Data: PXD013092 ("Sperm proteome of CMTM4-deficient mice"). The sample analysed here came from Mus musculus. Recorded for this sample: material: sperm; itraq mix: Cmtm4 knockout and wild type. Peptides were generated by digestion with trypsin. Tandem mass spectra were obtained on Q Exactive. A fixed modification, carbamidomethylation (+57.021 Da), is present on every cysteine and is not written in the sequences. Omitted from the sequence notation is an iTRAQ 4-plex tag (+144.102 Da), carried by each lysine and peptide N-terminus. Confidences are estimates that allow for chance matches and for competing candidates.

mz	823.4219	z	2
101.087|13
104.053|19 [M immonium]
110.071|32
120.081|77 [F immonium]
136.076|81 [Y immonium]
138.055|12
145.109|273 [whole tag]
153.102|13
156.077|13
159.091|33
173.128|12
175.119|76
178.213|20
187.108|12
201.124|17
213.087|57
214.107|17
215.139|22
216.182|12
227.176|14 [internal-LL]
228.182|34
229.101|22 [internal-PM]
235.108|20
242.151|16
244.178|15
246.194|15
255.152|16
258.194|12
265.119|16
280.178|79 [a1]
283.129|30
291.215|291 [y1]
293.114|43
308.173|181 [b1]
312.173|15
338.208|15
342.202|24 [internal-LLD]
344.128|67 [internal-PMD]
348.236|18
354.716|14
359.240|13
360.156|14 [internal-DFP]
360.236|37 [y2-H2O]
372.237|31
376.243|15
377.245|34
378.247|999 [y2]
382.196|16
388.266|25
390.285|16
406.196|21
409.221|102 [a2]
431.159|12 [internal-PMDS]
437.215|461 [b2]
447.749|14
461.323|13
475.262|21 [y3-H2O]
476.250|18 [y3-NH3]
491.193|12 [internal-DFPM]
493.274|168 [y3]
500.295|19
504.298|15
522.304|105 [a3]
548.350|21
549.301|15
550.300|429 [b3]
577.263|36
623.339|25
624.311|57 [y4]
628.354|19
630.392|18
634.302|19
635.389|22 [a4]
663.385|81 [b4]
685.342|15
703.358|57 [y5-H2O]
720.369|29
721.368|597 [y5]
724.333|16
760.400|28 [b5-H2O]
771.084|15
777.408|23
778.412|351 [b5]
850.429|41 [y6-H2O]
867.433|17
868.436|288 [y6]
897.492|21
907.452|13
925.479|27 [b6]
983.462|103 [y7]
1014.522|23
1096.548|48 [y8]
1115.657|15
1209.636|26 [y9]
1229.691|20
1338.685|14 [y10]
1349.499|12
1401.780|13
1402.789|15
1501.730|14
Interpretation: YELLDFPMDSK, near certain, 99%
Modified residues: only the fixed ones; Share of listed intensity explained: 80%; Backbone bonds with an ion: 10 of 10; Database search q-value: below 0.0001; Protein: Sperm-associated microtubule inner protein 4 (Spmip4, Q9D5Y0); Location: 204-214; Taxon: Mus musculus; Neutral mass: 1644.829 Da; Residues whose order the peaks leave open: none